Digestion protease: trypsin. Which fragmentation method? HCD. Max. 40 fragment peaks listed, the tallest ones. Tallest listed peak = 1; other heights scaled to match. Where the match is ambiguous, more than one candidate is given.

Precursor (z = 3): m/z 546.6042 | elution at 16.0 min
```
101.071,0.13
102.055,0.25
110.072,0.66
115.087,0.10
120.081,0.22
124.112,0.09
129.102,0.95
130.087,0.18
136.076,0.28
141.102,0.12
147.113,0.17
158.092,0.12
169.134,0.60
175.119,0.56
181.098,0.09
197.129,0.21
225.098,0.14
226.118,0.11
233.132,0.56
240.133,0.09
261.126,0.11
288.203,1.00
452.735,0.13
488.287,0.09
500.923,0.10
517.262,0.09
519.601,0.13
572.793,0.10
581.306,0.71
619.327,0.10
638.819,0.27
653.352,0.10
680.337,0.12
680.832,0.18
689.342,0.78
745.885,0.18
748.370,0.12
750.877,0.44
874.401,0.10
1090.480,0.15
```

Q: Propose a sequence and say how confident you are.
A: M[Oxidation]LTDKEREMAEIR
Confidence in the match: 99%

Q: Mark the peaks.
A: 288.203 (y2), 689.342 (y11++), 581.306 (y9++), 233.132 (a2), 175.119 (y1), 638.819 (y10++), 102.055 (E immonium), 197.129 (b2-CH4SO), 745.885 (y12++), 680.832 (y11-NH3++), 452.735 (y7++), 680.337 (y11-H2O++), 158.092 (y1-NH3), 748.370 (y6), 261.126 (b2), 619.327 (y5), 572.793 (y9-NH3++), 517.262 (y8++), 488.287 (y4)